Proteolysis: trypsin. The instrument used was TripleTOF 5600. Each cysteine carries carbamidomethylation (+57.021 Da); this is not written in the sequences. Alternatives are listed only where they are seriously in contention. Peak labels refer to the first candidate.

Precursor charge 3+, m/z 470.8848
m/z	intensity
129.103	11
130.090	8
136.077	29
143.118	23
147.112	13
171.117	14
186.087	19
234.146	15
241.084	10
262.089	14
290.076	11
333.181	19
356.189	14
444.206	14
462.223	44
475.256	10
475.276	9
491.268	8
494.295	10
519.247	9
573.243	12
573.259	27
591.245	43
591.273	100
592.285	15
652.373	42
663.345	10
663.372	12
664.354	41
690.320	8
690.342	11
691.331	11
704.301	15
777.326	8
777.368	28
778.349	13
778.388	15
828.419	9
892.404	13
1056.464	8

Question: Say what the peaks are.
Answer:
129.103 → y1-H2O
136.077 → Y immonium
143.118 → a2
147.112 → y1
171.117 → b2
186.087 → internal AN
333.181 → y3
356.189 → b4
444.206 → y4-H2O
462.223 → y4
519.247 → b5
573.259 → y5-H2O
591.273 → y5
690.320 → y6
704.301 → b7-NH3
777.368 → y7
892.404 → y8

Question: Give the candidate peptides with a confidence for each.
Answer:
1. AVANYDSVEEGEK | secure, 99%

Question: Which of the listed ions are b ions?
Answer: b2, b4 and b5.